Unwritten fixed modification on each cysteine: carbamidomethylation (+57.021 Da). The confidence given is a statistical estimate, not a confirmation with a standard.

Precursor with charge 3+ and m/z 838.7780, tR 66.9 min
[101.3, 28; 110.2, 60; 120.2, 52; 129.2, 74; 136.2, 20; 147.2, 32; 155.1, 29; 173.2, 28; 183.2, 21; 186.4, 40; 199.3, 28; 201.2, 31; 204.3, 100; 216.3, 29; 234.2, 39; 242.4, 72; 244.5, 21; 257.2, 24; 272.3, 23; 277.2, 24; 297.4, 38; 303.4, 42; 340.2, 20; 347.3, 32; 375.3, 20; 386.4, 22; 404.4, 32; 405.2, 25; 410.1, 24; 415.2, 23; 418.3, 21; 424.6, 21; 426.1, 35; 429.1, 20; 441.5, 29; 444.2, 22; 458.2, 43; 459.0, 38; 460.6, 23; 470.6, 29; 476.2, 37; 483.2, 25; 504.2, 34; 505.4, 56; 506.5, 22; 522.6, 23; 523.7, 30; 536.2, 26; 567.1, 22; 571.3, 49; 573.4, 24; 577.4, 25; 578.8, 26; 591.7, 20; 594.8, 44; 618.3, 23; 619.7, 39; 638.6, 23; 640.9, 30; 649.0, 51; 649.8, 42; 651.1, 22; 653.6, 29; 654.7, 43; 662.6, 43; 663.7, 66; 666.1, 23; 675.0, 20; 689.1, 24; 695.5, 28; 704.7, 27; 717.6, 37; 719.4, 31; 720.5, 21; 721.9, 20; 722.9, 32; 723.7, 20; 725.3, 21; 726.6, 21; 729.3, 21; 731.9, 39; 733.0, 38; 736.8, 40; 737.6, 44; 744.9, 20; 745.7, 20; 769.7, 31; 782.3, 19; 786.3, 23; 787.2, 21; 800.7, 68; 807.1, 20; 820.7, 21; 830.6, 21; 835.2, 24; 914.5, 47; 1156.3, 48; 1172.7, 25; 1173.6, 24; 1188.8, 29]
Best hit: DRADLPTLGFTHFQPAQLTTVGK picked at isotope +1 (prob. 90%)
PTMs: none
Bonds covered: 12 of 22
Source protein: Adenylosuccinate lyase (Adsl, P54822)
Protein's organism: Mus musculus
Neutral mass: 2513.312 Da (M+1 peak)
Peak labels:
ion	m/z
y1	147.2
y2	204.3
y3	303.4
y4	404.4
y5	505.4
y6	618.3
y9	914.5
y12^2	663.7
b2	272.3
b4	458.2
b5	571.3
b13^2	736.8
b14^2	800.7
y1-H2O	129.2
y4-H2O	386.4
imm(H)	110.2
imm(F)	120.2
y5 M+1	506.5

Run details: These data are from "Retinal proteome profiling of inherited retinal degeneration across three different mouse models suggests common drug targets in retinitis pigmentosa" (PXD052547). The specimen is from Mus musculus. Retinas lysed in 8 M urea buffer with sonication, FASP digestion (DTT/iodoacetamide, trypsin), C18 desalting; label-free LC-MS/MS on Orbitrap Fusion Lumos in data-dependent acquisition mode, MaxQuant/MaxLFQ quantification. Sample details: material: retina; genotype: RhoP23H/WT heterozygous; health: retinitis pigmentosa model (autosomal dominant). Protein cleavage by trypsin. Fragmentation: HCD; instrument: Orbitrap Fusion Lumos. Fragments were measured at unit resolution, so match them within 0.5 m/z.